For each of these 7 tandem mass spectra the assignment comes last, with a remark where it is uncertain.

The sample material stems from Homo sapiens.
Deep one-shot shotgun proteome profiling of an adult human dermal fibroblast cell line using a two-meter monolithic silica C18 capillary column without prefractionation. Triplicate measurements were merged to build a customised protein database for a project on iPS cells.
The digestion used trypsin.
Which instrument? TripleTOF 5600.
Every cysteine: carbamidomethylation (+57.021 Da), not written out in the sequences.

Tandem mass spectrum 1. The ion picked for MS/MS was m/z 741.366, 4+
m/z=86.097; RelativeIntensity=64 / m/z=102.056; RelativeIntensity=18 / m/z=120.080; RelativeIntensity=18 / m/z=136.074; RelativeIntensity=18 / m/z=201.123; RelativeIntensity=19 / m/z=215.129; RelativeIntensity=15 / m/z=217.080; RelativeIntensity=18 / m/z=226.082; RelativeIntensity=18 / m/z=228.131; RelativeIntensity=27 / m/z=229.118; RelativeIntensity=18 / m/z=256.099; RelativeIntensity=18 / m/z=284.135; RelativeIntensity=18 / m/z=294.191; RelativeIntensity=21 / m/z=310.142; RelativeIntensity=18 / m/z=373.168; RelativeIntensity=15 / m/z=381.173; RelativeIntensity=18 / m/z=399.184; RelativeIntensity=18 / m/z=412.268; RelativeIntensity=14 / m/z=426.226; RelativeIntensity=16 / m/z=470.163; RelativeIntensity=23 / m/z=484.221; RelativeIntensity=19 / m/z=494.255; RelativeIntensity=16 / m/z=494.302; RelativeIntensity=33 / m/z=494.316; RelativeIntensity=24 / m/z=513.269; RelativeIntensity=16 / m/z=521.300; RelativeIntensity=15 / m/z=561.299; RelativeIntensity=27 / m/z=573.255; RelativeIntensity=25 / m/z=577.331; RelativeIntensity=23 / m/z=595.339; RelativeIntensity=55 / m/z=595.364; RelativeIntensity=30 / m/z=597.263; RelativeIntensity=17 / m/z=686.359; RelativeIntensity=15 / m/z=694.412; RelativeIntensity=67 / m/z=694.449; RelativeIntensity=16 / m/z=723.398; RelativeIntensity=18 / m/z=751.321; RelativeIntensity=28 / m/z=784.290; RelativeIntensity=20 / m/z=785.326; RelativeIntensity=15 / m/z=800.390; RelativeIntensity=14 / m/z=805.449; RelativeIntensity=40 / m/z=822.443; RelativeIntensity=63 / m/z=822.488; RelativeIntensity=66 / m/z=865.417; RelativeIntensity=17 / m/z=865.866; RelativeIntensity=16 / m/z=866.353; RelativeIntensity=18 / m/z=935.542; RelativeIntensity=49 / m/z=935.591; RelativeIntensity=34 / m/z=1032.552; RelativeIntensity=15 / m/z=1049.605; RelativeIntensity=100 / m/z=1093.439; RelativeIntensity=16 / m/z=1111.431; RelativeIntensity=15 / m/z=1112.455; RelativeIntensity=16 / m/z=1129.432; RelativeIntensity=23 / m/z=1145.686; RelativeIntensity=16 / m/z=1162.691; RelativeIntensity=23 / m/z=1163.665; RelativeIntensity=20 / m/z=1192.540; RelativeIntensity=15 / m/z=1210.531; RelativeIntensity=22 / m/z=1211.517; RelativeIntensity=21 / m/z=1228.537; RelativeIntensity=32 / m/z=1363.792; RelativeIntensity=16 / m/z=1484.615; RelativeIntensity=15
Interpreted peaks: 494.30: y4, 595.34: y5, 694.41: y6, 822.49: y7, 1049.61: y9, 1162.69: y10, 1032.55: y19++, 1228.54: b11, 751.32: b14++, 577.33: y5-H2O, 805.45: y7-NH3, 226.08: b2-H2O, 1112.46: b10-NH3, 1210.53: b11-H2O, 1211.52: b11-NH3, 1484.62: b14-NH3, 102.06: a1, 201.12: internal TV, 229.12: internal EV, 86.10: imm(L/I), 120.08: imm(F)
Likeliest peptide: ENDEEKGPETVGSEVEALNLQVTSLFK
Conf.: 90%
Bond coverage: 9 of 26; Neutral mass: 2961.435 Da; Stretches of unproven order: E1-P8, E9-V11, G12-E14, V15-A17, N19-L20, S24-K27

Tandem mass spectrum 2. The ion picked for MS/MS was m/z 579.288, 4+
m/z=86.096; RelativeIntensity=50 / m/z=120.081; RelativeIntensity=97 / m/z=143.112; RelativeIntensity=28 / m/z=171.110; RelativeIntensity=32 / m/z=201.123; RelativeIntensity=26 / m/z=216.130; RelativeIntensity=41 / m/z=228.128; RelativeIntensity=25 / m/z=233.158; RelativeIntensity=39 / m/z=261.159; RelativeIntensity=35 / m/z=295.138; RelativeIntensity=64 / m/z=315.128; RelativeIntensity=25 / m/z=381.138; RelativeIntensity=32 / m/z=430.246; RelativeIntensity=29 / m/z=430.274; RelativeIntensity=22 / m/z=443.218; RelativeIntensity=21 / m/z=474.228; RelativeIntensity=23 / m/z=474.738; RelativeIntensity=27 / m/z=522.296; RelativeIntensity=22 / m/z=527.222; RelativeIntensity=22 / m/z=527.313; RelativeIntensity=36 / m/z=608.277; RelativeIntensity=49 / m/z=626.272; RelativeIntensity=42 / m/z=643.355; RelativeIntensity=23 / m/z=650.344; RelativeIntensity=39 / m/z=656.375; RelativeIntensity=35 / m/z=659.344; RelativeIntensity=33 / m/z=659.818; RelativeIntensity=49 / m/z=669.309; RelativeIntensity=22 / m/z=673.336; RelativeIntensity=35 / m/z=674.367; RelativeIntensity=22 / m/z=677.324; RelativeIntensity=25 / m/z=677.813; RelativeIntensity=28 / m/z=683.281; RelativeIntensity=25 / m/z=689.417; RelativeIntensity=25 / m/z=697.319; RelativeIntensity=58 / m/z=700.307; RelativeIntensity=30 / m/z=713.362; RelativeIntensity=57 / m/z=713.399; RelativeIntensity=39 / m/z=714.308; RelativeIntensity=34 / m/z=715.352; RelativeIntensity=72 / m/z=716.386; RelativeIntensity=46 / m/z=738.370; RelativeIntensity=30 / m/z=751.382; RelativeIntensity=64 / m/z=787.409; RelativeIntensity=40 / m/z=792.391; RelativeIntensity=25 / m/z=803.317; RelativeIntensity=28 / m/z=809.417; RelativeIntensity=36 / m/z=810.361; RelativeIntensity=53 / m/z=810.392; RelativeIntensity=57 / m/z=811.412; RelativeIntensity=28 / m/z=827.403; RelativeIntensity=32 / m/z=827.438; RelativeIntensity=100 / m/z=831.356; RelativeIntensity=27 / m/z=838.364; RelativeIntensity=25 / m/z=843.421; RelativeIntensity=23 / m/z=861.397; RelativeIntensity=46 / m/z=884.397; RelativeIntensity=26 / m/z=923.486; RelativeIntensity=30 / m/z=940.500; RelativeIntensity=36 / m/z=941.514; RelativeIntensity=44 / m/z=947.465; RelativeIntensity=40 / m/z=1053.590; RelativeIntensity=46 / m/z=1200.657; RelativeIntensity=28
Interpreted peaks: 810.39: y7, 474.23: y8++, 751.38: y14++, 861.40: b18++, 86.10: imm(L/I), 120.08: imm(F)
Likeliest peptide: NAGGEEAALALAEGLHCGSALFR
Conf.: 60%
Neutral mass: 2313.123 Da

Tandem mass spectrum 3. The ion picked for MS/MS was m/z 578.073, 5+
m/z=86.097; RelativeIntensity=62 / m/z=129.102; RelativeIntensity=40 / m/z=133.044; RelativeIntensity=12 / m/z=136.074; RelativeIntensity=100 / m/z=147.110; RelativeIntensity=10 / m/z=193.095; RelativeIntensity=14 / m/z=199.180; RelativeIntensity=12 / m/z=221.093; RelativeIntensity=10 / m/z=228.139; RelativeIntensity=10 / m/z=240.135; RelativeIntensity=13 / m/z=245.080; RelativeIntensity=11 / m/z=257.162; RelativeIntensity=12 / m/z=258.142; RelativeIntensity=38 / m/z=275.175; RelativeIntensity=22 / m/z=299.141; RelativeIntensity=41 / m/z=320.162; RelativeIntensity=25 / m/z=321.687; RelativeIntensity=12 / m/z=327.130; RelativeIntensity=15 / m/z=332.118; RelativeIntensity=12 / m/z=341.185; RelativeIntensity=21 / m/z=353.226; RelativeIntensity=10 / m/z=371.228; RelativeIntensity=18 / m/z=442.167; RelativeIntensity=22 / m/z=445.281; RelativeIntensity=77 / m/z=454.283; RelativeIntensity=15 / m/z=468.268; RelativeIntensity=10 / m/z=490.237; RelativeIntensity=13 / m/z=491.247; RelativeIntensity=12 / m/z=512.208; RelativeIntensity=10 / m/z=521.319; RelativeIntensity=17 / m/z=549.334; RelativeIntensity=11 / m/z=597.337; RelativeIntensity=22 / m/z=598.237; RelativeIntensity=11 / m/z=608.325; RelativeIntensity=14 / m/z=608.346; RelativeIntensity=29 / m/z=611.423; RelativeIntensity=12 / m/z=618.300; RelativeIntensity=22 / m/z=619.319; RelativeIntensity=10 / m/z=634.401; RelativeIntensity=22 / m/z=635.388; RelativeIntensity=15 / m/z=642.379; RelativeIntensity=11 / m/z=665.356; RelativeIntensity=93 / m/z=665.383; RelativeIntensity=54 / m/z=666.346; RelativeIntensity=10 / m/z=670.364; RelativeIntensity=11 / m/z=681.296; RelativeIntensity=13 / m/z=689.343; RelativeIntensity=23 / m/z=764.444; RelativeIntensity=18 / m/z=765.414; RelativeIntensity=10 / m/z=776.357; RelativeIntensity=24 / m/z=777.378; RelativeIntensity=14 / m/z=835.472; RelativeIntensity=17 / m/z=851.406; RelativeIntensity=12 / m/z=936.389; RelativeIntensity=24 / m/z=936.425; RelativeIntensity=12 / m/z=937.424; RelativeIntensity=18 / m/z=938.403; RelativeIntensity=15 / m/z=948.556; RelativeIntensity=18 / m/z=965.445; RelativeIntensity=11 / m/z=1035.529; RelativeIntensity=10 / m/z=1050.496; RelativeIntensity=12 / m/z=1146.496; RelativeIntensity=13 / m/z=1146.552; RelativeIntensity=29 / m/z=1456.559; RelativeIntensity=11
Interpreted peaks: 147.11: y1, 275.18: y2, 445.28: y4, 608.35: y5, 665.36: y6, 764.44: y7, 835.47: y8, 948.56: y9, 320.16: b3, 257.16: y2-H2O, 258.14: y2-NH3, 371.23: y3-NH3, 129.10: a2, 221.09: internal GY, 245.08: internal DE, 86.10: imm(L/I), 133.04: imm(C(cam)), 136.07: imm(Y)
Likeliest peptide: GVYYDESCNSDNLNHAVLAVGYGIQK
Conf.: 90%
Bond coverage: 9 of 25; Neutral mass: 2885.329 Da; Stretches of unproven order: G1-Y3, Y4-V17, G23-I24

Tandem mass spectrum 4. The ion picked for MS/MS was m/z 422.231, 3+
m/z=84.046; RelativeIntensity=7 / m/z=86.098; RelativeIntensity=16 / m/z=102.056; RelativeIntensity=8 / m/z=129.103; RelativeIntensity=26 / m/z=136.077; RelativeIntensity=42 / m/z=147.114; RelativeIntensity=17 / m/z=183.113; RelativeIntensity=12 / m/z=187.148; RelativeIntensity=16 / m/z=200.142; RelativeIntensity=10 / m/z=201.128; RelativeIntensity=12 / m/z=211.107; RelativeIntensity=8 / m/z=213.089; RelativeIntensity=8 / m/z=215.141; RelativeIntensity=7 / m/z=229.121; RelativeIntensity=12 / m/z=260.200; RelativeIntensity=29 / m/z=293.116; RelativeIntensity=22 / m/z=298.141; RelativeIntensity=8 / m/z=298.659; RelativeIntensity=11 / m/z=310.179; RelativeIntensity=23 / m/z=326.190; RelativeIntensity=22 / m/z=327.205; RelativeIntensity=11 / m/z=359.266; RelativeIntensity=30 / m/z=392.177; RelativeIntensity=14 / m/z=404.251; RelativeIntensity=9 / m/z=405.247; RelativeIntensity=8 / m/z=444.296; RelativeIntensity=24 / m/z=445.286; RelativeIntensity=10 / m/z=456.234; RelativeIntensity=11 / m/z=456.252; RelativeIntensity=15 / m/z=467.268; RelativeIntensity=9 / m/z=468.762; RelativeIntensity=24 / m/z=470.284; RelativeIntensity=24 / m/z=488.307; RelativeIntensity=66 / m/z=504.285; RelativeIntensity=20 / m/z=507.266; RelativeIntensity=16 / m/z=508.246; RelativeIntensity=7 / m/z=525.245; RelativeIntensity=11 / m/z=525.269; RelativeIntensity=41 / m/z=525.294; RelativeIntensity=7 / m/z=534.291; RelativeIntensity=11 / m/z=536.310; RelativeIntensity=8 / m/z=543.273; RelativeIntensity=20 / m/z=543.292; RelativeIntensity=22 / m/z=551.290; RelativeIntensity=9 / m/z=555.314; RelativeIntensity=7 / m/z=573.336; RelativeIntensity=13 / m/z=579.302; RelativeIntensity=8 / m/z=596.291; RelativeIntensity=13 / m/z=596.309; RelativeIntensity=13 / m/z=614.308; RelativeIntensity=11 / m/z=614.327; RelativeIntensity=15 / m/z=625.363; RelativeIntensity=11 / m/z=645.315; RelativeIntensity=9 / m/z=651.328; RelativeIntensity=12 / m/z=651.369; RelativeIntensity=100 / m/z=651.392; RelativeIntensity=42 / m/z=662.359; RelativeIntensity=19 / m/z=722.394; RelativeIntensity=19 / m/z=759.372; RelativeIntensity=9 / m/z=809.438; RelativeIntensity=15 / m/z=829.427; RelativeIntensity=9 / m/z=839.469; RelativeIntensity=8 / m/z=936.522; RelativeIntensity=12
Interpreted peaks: 147.11: y1, 260.20: y2, 359.27: y3, 488.31: y4, 651.37: y5, 326.19: y5++, 722.39: y6, 809.44: y7, 327.21: b3, 456.25: b4, 543.27: b5, 614.31: b6, 129.10: y1-H2O, 211.11: b2-NH3, 310.18: b3-NH3, 525.27: b5-H2O, 596.31: b6-H2O, 759.37: b7-H2O, 200.14: a2, 84.05: imm(E-H2O), 86.10: imm(L/I), 102.06: imm(E), 136.08: imm(Y)
Likeliest peptide: QVVESAYEVIK
Conf.: 99%
Bond coverage: 8 of 10; Neutral mass: 1263.671 Da; Stretches of unproven order: Q1-V3

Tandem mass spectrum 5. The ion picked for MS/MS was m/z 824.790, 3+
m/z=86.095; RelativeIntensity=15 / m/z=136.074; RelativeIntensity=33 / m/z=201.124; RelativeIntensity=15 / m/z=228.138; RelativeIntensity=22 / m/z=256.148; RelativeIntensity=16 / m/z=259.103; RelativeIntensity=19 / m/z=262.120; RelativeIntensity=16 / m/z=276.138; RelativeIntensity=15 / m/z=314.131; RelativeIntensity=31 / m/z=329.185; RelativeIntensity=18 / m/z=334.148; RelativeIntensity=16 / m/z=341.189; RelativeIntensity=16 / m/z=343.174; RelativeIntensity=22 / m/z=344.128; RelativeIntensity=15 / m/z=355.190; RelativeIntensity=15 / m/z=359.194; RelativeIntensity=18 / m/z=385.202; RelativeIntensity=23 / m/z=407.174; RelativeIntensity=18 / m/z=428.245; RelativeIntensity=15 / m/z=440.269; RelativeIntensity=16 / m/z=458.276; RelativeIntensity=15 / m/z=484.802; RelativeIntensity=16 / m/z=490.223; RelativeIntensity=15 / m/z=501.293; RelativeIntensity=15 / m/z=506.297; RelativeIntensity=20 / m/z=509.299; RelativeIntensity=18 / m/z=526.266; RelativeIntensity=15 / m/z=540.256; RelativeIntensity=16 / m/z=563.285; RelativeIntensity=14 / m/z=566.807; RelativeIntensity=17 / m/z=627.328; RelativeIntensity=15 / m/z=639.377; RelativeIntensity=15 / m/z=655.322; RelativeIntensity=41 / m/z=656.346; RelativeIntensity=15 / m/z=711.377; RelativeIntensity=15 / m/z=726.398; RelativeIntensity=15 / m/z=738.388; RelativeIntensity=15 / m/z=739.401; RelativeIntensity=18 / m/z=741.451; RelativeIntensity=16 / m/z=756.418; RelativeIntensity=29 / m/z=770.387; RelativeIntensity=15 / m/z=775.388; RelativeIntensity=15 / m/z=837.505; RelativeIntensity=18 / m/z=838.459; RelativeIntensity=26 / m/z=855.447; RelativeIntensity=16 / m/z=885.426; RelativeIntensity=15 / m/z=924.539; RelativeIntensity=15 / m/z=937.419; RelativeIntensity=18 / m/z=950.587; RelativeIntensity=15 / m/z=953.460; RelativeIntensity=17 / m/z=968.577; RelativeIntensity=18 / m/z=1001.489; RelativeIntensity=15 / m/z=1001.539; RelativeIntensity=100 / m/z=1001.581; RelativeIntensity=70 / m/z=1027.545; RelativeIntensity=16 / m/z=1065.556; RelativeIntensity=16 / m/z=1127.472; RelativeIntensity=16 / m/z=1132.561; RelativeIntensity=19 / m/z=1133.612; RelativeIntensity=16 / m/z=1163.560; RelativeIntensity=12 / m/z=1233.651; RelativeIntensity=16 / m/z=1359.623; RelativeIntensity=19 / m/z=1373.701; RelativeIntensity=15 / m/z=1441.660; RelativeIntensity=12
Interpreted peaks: 1001.54: y9, 566.81: y10++, 1233.65: y11, 228.14: b2, 329.19: b3, 756.42: b7, 968.58: b9, 1373.70: y13-H2O, 739.40: b7-NH3, 837.51: b8-H2O, 838.46: b8-NH3, 950.59: b9-H2O, 86.10: imm(L/I)
Likeliest peptide: LNTSIQVVLLSATMPTDVLEVTK
Conf.: 90%
Bond coverage: 7 of 22; Neutral mass: 2471.348 Da; Stretches of unproven order: L1-N2, S4-V7, V8-L9, L10-A12, P15-K23

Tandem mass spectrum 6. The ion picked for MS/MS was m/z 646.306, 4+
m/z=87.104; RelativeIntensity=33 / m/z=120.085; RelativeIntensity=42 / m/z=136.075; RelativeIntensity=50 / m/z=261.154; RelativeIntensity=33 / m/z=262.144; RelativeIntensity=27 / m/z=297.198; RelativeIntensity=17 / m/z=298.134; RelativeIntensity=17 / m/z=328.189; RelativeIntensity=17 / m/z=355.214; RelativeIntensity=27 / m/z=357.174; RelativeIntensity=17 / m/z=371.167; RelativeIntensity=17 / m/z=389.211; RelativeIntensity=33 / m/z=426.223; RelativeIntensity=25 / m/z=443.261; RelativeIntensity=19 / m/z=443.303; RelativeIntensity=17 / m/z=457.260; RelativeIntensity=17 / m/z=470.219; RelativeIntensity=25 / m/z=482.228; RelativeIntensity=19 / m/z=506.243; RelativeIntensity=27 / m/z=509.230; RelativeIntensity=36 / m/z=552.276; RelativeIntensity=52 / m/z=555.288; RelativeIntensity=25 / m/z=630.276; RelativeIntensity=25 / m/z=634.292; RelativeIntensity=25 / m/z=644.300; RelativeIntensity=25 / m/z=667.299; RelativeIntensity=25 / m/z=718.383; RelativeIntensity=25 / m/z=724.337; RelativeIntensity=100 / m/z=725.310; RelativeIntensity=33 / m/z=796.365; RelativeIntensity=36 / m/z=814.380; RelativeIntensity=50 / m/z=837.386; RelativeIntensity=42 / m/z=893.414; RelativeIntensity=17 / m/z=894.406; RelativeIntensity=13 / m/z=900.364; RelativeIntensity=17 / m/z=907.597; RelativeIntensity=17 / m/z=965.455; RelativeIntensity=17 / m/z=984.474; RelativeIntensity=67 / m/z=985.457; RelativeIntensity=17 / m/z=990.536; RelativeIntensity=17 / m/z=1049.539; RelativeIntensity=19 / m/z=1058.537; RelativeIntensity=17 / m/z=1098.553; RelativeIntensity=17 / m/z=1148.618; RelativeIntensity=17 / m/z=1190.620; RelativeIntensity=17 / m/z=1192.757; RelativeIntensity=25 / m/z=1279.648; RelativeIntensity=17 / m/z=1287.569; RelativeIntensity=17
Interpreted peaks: 389.21: y3, 552.28: y4, 724.34: y6, 984.47: y8, 667.30: b6, 814.38: b7, 796.37: b7-H2O, 893.41: b8-H2O, 509.23: internal PPEAN, 136.08: imm(Y)
Likeliest peptide: LFEYGGFPPEANYLFLGDYVDR
Conf.: 90%
Bond coverage: 6 of 21; Neutral mass: 2581.195 Da; Stretches of unproven order: L1-G6, P8-L14, F15-L16, G17-D18, V20-R22

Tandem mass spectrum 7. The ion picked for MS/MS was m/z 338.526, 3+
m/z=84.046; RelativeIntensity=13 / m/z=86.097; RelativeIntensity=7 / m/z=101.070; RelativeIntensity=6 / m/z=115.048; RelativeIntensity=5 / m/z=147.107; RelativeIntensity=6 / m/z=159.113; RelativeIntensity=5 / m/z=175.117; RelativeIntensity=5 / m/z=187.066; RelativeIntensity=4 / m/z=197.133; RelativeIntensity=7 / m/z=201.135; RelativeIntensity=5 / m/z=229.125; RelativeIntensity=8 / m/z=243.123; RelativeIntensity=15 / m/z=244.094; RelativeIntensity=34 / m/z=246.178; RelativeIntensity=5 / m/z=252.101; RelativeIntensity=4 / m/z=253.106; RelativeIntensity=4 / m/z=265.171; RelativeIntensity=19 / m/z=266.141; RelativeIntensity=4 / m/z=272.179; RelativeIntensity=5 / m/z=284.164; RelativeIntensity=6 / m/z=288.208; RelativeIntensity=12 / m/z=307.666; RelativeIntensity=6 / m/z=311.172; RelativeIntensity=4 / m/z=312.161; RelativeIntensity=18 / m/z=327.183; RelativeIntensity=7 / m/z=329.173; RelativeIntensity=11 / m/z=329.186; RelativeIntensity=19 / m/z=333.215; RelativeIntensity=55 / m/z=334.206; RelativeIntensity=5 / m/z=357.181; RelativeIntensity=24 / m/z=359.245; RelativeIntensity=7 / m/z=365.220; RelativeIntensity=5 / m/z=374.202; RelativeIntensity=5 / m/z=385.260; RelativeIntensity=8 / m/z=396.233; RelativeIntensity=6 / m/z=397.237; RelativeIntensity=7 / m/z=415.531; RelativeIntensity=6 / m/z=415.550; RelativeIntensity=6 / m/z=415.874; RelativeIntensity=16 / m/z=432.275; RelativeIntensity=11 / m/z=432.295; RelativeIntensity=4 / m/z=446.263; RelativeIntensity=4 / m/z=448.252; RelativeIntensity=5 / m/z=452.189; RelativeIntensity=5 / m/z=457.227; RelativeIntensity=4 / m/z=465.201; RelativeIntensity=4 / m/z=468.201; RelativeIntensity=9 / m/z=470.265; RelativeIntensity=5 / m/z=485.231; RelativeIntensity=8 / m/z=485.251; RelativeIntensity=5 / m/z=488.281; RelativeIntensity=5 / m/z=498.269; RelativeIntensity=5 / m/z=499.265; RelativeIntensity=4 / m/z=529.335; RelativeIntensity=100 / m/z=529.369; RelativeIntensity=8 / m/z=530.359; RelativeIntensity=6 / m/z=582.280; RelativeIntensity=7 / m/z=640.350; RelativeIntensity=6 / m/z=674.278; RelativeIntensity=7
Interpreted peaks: 246.18: y2, 333.22: y3, 432.28: y4, 529.34: y5, 265.17: y5++, 115.05: b2, 244.09: b3, 357.18: b4, 485.23: b5, 582.28: b6, 470.27: y9-NH3++, 468.20: b5-NH3, 86.10: imm(L/I), 101.07: imm(Q)
Likeliest peptide: GGEIQPVSVK
Conf.: 99%
Bond coverage: 7 of 9; Neutral mass: 1012.556 Da; Stretches of unproven order: V9-K10